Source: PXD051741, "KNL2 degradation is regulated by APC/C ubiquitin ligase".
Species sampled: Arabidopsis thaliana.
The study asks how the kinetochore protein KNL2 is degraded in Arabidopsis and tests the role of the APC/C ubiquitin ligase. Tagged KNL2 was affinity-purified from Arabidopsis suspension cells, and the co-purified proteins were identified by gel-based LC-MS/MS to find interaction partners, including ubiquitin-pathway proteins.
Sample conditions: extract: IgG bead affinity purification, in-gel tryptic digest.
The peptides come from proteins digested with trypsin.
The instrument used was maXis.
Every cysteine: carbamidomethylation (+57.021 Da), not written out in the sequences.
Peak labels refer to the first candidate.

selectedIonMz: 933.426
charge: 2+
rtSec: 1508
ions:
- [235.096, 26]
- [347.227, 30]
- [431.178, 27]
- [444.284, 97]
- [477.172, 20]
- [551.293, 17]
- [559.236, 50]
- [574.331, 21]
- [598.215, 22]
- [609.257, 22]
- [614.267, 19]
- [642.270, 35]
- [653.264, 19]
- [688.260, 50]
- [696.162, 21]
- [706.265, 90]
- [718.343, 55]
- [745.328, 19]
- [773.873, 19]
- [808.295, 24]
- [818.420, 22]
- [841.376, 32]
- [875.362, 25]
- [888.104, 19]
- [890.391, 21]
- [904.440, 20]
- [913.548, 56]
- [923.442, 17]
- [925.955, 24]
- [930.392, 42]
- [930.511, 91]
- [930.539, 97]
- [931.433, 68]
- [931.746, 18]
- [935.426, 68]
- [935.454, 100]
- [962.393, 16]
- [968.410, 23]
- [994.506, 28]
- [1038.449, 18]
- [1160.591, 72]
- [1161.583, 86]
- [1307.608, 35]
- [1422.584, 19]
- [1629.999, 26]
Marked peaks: 347.227 [y3+]; 431.178 [b4+]; 444.284 [y4+]; 559.236 [b5+]; 642.270 [b6-CH4SO+]; 688.260 [b6-H2O+]; 706.265 [b6+]; 718.343 [y14++]; 818.420 [y8+]; 875.362 [y17-NH3++]; 1160.591 [y12+]; 1307.608 [y13+]; 1422.584 [b14+]
ID: VDDTQM[+15.9949]PASSTGSEPLSK
Estimated probability: 90%
Modified residues: oxidation on M6 | Calculated monoisotopic mass: 1864.8360 Da | Explained intensity: 35% | Bonds covered: 6 of 17 | Organism: Arabidopsis thaliana | Precursor neutral mass: 1864.837 Da